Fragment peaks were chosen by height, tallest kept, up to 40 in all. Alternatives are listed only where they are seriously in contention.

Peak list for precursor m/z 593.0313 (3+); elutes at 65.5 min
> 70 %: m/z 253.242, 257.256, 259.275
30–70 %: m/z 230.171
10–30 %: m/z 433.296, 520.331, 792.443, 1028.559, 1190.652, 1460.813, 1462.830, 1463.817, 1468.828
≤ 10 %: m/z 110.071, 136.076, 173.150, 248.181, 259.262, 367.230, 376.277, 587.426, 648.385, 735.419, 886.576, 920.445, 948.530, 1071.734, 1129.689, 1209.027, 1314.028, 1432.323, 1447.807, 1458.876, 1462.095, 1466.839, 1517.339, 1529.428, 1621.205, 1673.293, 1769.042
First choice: (tmt)-K(tmt)IEGVGSQSGK(tmt) (99%)
Share of listed intensity explained: 27%
Bonds covered: 9 of 10
Protein: Peptidyl-prolyl cis-trans isomerase (MGAL_10B026660, A0A8B6BIH5)
Neutral mass: 1776.072 Da
Order taken from the database: I2-E3
Interpreted peaks: 230.171 (whole tag), 376.277 (y1), 433.296 (y2), 520.331 (y3), 587.426 (b1), 648.385 (y4), 735.419 (y5), 792.443 (y6), 886.576 (b4), 948.530 (y8), 1129.689 (b7), 1190.652 (y10)

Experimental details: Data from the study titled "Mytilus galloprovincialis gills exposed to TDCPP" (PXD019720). organism=Mytilus galloprovincialis. Proteolysis: trypsin. The measurements were made on LTQ Orbitrap Elite.